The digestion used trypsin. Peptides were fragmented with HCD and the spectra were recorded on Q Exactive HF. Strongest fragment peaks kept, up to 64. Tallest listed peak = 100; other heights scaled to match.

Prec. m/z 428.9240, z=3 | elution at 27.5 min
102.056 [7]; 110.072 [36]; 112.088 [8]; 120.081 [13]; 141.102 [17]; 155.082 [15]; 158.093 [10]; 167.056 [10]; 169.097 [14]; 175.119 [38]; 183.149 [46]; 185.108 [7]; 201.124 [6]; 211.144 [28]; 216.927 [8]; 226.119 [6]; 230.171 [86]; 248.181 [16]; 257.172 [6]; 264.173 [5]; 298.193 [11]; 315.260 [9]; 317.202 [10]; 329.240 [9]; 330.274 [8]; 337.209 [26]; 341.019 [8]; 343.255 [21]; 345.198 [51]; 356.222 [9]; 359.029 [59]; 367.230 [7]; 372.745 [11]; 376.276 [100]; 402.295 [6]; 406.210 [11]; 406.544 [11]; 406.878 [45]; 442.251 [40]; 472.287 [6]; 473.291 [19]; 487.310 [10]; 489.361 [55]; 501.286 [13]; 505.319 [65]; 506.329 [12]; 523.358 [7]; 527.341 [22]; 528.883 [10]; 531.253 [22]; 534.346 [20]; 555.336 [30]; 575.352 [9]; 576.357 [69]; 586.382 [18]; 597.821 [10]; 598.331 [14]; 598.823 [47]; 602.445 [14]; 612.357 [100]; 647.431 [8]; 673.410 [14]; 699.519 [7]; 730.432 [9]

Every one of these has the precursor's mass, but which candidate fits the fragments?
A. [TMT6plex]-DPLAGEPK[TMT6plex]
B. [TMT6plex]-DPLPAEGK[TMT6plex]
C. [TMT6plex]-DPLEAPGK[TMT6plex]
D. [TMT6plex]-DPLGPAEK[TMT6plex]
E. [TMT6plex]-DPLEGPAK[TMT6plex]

Final answer: D, [TMT6plex]-DPLGPAEK[TMT6plex]. Compare the matched b and y ions: 5 for A, 5 for B, 5 for C, 10 for D and 5 for E.

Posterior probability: 0.99
What each peak is:
mz,ion
612.357,b4
376.276,y1
230.171,whole tag
576.357,y3
505.319,y2
345.198,b1
442.251,b2
555.336,b3
337.209,y4²⁺
527.341,a3
673.410,y4
317.202,a1
487.310,y2-H2O
730.432,y5
102.056,E immonium
226.119,GPA internal